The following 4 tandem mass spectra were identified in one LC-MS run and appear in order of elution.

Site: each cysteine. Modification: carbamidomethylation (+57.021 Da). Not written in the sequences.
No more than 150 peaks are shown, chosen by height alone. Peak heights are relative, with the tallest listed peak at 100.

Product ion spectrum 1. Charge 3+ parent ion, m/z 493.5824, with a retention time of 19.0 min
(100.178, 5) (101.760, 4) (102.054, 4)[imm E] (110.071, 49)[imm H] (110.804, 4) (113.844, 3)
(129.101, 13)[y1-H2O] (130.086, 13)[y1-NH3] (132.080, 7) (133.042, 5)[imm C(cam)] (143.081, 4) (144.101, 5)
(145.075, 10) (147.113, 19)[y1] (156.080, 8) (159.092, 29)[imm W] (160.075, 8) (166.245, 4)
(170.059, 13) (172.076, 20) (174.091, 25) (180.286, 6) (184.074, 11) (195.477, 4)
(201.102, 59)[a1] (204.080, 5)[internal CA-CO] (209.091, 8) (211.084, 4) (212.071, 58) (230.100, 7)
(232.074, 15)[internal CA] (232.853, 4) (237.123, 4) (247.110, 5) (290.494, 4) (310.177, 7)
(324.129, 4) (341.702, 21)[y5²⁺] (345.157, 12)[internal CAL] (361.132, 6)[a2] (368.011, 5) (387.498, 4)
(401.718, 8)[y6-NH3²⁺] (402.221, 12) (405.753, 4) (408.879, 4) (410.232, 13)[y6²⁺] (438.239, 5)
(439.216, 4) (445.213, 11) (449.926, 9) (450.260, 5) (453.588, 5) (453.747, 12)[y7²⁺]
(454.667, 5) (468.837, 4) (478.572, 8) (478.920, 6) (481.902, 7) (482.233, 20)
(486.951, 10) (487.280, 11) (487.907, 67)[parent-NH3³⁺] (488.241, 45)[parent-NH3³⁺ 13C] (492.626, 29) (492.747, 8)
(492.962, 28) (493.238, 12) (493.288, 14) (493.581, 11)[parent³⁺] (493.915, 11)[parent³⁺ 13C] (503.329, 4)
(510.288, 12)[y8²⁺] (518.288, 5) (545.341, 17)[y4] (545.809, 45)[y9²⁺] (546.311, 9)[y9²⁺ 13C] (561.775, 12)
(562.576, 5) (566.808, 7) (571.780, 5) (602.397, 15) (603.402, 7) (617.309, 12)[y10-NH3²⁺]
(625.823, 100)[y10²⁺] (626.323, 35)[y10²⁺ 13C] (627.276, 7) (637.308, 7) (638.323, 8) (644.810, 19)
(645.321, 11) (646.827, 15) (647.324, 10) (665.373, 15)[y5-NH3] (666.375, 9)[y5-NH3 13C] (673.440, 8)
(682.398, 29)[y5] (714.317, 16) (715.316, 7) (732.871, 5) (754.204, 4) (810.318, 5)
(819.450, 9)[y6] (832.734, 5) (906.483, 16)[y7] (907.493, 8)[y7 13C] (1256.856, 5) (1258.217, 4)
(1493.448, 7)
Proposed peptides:
1) (ac)-WCALSHHERLK	almost certain
Molecular formula: C65H99N21O17S; Observed mass: 1477.725 Da; Order not fixed by the main ion series: E8-L10

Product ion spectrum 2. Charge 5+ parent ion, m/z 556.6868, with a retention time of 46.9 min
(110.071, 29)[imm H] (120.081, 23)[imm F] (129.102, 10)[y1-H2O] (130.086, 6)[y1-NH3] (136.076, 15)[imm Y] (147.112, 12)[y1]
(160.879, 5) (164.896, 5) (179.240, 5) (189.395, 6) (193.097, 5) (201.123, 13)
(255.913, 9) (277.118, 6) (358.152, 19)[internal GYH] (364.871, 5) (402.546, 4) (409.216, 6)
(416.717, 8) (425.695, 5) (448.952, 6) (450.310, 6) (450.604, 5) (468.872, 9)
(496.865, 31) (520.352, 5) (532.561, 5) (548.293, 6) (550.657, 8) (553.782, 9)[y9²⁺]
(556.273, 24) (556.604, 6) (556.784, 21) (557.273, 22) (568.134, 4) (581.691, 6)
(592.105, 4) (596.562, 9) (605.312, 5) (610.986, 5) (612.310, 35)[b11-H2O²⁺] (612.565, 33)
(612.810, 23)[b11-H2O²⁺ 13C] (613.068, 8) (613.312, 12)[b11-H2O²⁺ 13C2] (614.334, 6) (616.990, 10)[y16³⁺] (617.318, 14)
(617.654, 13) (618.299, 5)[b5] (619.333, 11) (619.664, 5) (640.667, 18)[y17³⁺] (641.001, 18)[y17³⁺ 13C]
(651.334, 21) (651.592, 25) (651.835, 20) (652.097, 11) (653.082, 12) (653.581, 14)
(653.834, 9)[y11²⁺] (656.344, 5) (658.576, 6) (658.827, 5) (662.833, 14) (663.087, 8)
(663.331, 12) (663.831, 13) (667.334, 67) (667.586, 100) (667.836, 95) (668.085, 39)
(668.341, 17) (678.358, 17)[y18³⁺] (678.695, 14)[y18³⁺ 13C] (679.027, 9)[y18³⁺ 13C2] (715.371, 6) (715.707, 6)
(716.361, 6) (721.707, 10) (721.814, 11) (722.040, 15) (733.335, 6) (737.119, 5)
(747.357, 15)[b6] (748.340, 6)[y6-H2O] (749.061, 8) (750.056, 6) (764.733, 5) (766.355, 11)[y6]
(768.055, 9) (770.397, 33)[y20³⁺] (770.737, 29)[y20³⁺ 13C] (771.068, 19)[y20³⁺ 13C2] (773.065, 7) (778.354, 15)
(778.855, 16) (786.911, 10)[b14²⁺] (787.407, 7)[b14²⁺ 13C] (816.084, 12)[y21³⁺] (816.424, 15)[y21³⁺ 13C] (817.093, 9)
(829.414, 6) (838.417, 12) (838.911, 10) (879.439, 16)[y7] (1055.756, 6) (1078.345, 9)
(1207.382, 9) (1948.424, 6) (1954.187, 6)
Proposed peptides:
1) LGYHFELAGPRMTVTNLLSRNM(ox)DK	almost certain
Molecular formula: C121H195N35O36S2; Observed mass: 2778.398 Da; Order not fixed by the main ion series: L1-Y3, G9-T13, N16-L17, S19-D23

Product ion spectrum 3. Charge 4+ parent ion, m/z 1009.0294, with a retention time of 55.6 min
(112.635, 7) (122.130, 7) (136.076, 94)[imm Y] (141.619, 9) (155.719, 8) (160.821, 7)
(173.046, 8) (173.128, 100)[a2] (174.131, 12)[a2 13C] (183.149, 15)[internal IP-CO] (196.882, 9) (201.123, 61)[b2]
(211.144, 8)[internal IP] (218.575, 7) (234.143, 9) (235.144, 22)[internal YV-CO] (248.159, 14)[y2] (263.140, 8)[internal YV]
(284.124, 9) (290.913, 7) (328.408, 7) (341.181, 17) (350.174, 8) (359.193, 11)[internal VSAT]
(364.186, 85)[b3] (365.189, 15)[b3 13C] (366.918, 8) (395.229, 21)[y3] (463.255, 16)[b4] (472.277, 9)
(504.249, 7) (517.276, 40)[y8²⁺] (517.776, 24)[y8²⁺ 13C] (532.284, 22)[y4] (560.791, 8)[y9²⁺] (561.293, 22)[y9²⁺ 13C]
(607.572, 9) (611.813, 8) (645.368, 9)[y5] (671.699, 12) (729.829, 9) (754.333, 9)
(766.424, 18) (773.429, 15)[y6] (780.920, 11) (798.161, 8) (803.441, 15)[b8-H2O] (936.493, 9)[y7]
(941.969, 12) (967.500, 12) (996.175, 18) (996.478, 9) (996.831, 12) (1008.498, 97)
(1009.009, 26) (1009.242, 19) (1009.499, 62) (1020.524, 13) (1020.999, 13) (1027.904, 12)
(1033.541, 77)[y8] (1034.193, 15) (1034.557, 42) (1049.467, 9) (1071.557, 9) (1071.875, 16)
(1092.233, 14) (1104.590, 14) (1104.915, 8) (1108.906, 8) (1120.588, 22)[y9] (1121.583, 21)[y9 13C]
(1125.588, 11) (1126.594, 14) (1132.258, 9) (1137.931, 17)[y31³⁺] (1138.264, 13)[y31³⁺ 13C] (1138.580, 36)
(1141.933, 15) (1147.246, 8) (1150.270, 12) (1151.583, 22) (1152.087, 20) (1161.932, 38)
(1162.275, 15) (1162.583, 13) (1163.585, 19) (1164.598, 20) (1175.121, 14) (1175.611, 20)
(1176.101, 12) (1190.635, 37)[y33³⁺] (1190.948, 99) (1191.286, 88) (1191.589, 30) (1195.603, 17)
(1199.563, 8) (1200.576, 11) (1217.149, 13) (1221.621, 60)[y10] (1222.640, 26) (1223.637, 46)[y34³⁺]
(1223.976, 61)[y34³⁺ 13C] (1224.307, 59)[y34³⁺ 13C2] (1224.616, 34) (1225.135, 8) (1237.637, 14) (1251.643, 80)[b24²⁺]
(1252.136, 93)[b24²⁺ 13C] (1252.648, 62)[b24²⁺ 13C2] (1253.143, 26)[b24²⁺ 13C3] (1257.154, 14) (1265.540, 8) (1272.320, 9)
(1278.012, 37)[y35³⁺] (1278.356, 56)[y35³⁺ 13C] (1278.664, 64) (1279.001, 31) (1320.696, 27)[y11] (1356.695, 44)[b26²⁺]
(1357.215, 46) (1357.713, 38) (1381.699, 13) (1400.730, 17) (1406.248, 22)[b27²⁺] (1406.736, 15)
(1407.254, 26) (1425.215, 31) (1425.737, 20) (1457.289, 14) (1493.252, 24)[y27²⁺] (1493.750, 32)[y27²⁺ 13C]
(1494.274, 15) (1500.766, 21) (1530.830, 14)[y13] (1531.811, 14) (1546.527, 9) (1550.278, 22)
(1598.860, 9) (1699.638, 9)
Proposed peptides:
1) SLYVSATVILHSGSDMVQAERSGIPIVTSPYQIHFTK via the M+1 peak	highly likely
2) SLYVSATVILHSGSDMVQ(deam)AERSGIPIVTSPYQIHFTK	less likely
The extra dalton could be deamidation or an isotope peak.
Molecular formula: C181H287N47O55S; Observed mass: 4032.088 Da (M+1 peak); Order not fixed by the main ion series: S1-L2, S5-A6, T7-L10, H11-I24, P25-I26, T36-K37

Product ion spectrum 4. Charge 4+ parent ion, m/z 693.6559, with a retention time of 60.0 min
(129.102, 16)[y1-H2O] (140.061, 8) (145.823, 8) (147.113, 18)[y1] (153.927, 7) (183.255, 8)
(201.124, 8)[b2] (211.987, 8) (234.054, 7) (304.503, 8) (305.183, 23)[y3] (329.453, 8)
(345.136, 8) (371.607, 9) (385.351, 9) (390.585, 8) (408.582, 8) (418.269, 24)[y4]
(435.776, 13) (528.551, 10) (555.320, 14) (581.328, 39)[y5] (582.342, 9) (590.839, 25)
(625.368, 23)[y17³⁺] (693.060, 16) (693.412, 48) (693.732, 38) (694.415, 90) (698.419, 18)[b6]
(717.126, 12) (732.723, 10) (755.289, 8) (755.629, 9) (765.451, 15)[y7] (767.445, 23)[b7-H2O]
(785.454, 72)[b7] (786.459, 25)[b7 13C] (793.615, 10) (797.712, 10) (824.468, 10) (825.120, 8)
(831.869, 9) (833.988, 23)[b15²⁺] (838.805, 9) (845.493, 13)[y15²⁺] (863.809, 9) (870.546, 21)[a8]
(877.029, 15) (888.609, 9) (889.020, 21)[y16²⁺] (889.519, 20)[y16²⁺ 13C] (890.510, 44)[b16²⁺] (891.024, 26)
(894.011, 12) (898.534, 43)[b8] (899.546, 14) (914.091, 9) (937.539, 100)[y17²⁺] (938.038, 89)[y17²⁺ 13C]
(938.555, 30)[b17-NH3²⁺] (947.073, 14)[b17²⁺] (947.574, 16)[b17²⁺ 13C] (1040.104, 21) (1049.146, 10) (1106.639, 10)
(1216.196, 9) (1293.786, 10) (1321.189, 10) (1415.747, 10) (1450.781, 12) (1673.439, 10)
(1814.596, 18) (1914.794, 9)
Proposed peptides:
1) ISRLLDSLPSDTRLVLLNAIYLSAK	almost certain
Molecular formula: C125H215N33O37; Observed mass: 2770.594 Da; Order not fixed by the main ion series: I1-S2, R3-D6, D11-V15, A19-I20, S23-A24

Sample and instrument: Biological source: Homo sapiens. The peptides result from digestion with trypsin. The fragments were produced by HCD.